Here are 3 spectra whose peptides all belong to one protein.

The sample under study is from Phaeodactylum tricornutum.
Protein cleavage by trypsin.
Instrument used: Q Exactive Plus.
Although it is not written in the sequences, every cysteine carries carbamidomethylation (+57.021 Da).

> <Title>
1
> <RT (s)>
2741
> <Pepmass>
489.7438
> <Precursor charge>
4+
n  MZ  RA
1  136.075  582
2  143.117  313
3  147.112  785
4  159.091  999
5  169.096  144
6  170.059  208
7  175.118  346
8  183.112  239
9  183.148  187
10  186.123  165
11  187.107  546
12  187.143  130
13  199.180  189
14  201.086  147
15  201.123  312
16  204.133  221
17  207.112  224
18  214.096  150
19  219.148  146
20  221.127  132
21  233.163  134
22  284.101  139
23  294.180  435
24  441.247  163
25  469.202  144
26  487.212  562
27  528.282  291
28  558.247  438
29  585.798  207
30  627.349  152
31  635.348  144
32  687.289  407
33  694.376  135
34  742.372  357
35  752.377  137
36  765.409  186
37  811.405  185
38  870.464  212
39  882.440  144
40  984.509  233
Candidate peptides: {"KADGDAEVWNKDVSFFK": "confident"}
Fragment matches:
147.112,y1+
294.180,y2+
441.247,y3+
221.127,y3++
528.282,y4+
627.349,y5+
742.372,y6+
870.464,y7+
984.509,y8+
585.798,y9++
487.212,b5+
558.247,b6+
687.289,b7+
183.112,b2-NH3+
469.202,b5-H2O+
169.096,VS-H2O internal
187.107,VS internal
201.086,AE internal
159.091,imm W

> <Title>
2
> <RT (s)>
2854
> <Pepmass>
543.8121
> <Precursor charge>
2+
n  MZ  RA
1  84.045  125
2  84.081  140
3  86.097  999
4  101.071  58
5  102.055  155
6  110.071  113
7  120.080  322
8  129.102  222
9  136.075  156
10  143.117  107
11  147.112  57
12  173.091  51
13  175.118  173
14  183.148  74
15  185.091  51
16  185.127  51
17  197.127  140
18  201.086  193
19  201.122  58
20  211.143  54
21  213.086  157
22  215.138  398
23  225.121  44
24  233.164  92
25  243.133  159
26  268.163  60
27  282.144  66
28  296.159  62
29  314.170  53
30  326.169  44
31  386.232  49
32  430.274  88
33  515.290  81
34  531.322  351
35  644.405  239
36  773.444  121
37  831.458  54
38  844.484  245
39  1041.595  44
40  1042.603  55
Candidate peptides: {"ELAEITALAR": "confident"}
Fragment matches:
175.118,y1+
430.274,y4+
531.322,y5+
644.405,y6+
773.444,y7+
844.484,y8+
243.133,b2+
314.170,b3+
225.121,b2-H2O+
296.159,b3-H2O+
102.055,a1+
215.138,a2+
173.091,TA internal
185.127,LA internal
201.086,AE internal
84.045,imm E-H2O
86.097,imm L/I

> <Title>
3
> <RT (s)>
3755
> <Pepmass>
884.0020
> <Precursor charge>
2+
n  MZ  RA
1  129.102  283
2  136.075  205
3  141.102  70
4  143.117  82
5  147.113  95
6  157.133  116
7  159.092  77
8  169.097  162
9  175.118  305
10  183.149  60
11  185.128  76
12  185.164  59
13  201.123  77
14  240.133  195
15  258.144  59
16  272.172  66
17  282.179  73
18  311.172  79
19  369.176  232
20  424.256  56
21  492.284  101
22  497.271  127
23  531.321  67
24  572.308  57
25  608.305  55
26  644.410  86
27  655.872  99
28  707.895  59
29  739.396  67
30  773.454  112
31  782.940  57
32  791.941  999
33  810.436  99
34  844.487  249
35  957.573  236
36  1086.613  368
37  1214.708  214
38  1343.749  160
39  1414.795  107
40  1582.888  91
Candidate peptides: {"ALPAAEKELAEITALAR": "confident"}
Fragment matches:
175.118,y1+
531.321,y5+
644.410,y6+
773.454,y7+
844.487,y8+
957.573,y9+
1086.613,y10+
1214.708,y11+
1343.749,y12+
1414.795,y13+
707.895,y13++
1582.888,y15+
791.941,y15++
185.128,b2+
282.179,b3+
424.256,b5+
810.436,b8+
782.940,y15-H2O++
157.133,a2+
141.102,PA-CO internal
169.097,PA internal
240.133,PAA internal
258.144,EK internal
369.176,PAAE internal
497.271,PAAEK internal

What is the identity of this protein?
oligopeptidase A (PTTT1_LOCUS2344, A0A8J9RZ95).

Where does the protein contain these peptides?
ALPAAEKELAEITALAR (334-350), ELAEITALAR (341-350), KADGDAEVWNKDVSFFK (416-432).

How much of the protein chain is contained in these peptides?
The covered part amounts to 34 of 514 residues (7%).